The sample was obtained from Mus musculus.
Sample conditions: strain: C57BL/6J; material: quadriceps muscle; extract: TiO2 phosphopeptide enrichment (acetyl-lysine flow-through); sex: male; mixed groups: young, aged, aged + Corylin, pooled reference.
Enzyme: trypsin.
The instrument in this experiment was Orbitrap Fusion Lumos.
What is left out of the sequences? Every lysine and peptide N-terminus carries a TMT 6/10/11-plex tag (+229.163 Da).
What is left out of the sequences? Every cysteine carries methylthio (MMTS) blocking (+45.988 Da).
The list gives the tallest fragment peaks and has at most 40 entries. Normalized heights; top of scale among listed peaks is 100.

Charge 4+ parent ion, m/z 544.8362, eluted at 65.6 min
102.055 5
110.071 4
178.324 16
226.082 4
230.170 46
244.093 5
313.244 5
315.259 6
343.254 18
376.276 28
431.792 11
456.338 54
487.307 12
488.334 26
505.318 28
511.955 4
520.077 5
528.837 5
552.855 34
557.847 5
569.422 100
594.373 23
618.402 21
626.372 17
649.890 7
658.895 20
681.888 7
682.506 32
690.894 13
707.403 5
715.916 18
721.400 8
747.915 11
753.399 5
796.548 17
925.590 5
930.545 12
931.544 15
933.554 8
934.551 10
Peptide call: ILLLNEM[Oxidation]EKLEK (0.99)
Mods: oxidation on M7
Theoretical neutral mass: 2175.3157 Da
Intensity explained: 82%
From protein: Glycogen debranching enzyme (Agl, F8VPN4)
Protein positions: 9-20
Species: Mus musculus
Precursor neutral mass: 2175.316 Da
Residues the ladder does not order: none
Peaks accounted for:
376.276  y1 +K
505.318  y2 +E
618.402  y3 +L
488.334  y4++ +K
552.855  y5++ +E
626.372  y6++ +M[Oxidation]
690.894  y7++ +E
747.915  y8++ +N
343.254  b1 +I
456.338  b2 +L
569.422  b3 +L
682.506  b4 +L
796.548  b5 +N
925.590  b6 +E
487.307  y2-H2O
594.373  y6-CH4SO++
658.895  y7-CH4SO++
681.888  y7-H2O++
715.916  y8-CH4SO++
315.259  a1
528.837  precursor-CH4SO++++
226.082  int. NE-H2O
244.093  int. NE
102.055  imm. E
230.170  tag ion